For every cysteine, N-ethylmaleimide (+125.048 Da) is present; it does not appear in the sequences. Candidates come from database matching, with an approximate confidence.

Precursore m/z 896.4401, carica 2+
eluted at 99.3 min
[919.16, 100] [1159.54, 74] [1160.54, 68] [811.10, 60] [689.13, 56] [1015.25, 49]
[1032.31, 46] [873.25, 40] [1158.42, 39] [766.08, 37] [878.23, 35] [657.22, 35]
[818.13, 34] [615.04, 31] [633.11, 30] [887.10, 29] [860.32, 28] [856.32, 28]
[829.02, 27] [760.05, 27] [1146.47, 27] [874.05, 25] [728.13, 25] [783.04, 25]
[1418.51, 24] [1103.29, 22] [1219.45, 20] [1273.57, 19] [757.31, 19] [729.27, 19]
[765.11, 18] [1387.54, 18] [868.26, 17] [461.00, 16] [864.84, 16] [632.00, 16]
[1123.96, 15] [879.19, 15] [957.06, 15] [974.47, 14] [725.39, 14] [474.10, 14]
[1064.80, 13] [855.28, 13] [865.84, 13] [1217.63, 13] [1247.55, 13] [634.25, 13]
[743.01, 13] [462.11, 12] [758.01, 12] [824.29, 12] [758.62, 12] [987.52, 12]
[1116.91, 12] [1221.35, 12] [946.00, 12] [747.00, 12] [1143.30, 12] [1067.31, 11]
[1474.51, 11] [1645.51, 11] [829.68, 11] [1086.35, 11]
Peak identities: y3 461.00 | y4 689.13 | y5 818.13 | y6 919.16 | y7 1032.31 | y9 1273.57 | y10 1387.54 | y11 1474.51 | y12++ 811.10 | b6 632.00 | b8 873.25 | b9 974.47 | b10 1103.29 | b13 1645.51 | y7-NH3 1015.25 | y8-NH3 1143.30 | b6-NH3 615.04 | b8-H2O 855.28 | b8-NH3 856.32 | b10-NH3 1086.35 | parent-H2O++ 887.10 | b8 isotope 874.05
Ranked matches:
1. AVFSNLQITECQWK (confidence 99%)
Monoisotopic mass: 1790.8662 Da; Error: -0.3 ppm; Share of listed intensity explained: 43%; Order not fixed by the main ion series: A1-V2, Q12-W13

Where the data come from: The proteins had been digested by trypsin. Fragment spectra were generated by CID and measured on Orbitrap Fusion Lumos. Low-resolution MS/MS; allow 0.5 m/z on fragment masses.